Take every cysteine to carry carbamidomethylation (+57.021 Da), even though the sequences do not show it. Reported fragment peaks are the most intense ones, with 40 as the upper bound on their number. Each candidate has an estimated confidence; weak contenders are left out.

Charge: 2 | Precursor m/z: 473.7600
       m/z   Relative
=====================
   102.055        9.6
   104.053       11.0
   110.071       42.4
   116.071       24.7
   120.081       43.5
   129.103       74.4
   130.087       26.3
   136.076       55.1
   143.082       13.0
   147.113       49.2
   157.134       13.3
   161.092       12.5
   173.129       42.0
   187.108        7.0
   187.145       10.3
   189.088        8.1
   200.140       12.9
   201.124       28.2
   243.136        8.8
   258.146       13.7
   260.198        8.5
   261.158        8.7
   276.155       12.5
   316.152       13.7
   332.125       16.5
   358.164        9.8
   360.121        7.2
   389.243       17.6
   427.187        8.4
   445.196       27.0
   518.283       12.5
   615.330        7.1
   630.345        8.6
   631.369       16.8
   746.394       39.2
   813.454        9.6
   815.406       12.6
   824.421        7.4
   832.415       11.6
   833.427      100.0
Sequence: ISDIELEK
Est. probability: 99%
Runners-up: none
Elemental formula: C41H71N9O16; Precursor mass error: +3.8 ppm; Share of listed intensity explained: 58%; Backbone bonds with an ion: 7 of 7; Order taken from the database: none
Assigned peaks:
m/z 833.427: y(7)
m/z 129.103: y(1)-H2O
m/z 147.113: y(1)
m/z 173.129: a(2)
m/z 746.394: y(6)
m/z 201.124: b(2)
m/z 445.196: int(SDIE)
m/z 130.087: y(1)-NH3
m/z 389.243: y(3)
m/z 631.369: y(5)
m/z 258.146: y(2)-H2O
m/z 316.152: b(3)
m/z 518.283: y(4)
m/z 276.155: y(2)
m/z 358.164: int(DIE)
m/z 102.055: immonium E
m/z 243.136: int(IE)

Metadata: Experimental condition: organism: Plasmodium falciparum; strain: NF54; extract: streptavidin pull-down of biotinylated proteins; method: nanoLC-MS/MS Orbitrap Exploris 480 DDA positive mode. Enzyme used for proteolysis: trypsin. Fragmentation by HCD.